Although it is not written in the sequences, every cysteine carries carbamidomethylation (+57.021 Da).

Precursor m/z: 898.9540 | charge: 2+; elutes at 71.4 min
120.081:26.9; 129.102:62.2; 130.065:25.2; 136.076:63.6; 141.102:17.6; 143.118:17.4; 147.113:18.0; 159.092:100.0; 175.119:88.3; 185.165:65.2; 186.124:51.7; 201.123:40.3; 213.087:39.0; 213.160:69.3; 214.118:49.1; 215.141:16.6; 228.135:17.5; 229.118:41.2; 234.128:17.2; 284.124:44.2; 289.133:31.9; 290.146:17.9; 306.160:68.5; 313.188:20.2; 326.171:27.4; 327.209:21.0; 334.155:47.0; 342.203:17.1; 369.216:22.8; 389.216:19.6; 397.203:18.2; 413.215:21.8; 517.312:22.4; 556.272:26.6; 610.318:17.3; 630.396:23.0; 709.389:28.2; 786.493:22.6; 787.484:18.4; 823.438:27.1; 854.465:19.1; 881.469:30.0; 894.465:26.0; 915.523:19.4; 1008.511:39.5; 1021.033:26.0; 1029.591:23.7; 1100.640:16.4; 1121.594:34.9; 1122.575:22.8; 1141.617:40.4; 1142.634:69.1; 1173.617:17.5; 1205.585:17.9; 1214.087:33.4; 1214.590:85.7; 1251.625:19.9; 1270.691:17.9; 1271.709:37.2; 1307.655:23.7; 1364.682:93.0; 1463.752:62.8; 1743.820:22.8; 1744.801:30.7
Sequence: WFVGGELNASYLAVDR
Conf.: very strong
Modified residues: none; Cleavages seen: 10 of 15; Neutral mass: 1795.893 Da
Annotation: 120.081 (imm. F), 136.076 (imm. Y), 159.092 (imm. W), 175.119 (y1), 214.118 (VGG internal), 290.146 (y2), 306.160 (a2), 334.155 (b2), 389.216 (y3), 823.438 (y7), 894.465 (y8), 1008.511 (y9), 1121.594 (y10), 1307.655 (y12), 1364.682 (y13), 1463.752 (y14)

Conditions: Sample conditions: organism: Metallosphaera javensis; material: whole cells; treatment: none (host monoculture). Peptides were produced with trypsin as the protease. MS2 spectra: HCD, acquired on Orbitrap Exploris 480.